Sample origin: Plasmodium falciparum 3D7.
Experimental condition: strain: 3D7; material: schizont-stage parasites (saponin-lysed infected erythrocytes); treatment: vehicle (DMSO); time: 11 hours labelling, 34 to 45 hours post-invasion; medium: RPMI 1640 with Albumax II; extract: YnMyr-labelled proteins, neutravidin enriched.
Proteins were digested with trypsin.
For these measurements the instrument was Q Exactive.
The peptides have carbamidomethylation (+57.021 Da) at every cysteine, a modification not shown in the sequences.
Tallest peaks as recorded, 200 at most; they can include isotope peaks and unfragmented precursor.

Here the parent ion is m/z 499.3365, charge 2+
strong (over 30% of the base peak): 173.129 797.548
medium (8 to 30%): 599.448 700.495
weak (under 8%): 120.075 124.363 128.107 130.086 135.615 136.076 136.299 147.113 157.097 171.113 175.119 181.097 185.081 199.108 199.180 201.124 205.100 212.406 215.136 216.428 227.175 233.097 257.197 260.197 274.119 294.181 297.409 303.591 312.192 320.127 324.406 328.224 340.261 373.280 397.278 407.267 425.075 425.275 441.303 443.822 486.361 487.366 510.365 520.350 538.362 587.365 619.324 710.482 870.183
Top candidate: SLPTIILLK
Estimated confidence: firm
Modifications: none; Calculated monoisotopic mass: 996.6583 Da; Mass error: +0.1 ppm; Explained intensity: 84%; Source protein: Thioredoxin 2 (TRX2, Q8IDP4); Organism: Plasmodium falciparum; Order not fixed by the main ion series: S1-L2
Explained peaks: y1-NH3+ 130.086, y1+ 147.113, int(PT-CO) 171.113, a2+ 173.129, int(PT-H2O) 181.097, int(PT) 199.108, int(II-CO) 199.180, b2+ 201.124, int(II) 227.175, y2+ 260.197, int(LPT-H2O) 294.181, int(LPT) 312.192, int(TII) 328.224, int(IIL) 340.261, y3+ 373.280, int(LPTI) 425.275, int(TIIL) 441.303, y4+ 486.361, y4+ isotope 487.366, int(PTIIL) 538.362, y5+ 599.448, y6+ 700.495, y7+ 797.548